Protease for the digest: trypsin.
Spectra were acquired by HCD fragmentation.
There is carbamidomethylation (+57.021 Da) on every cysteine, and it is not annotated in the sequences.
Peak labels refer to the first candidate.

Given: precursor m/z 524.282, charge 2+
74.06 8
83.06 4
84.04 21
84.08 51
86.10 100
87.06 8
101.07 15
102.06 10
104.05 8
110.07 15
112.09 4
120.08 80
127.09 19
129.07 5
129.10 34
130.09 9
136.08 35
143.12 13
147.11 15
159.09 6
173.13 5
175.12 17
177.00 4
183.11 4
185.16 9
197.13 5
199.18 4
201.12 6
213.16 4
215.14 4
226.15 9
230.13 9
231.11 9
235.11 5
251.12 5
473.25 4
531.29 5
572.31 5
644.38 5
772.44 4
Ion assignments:
| m/z | ion |
|---|---|
| 175.12 | y1 +R |
| 531.29 | y4 +ENL |
| 644.38 | y5 +L |
| 772.44 | y6 +Q |
| 101.07 | a1 |
| 84.04 | immonium E-18 |
| 86.10 | immonium L/I |
| 87.06 | immonium N |
| 102.06 | immonium E |
| 112.09 | immonium R-17 |
| 120.08 | immonium F |
Peptide matches:
* QFQLENLR | 98%
Modifications: none
Chemical formula: C46H74N14O14
Theoretical neutral mass: 1046.5509 Da
Intensity explained: 46%
Backbone bonds with an ion: 4 of 7
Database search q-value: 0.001
Precursor neutral mass: 1046.549 Da
Residues whose order the peaks leave open: Q1-F2, E5-L7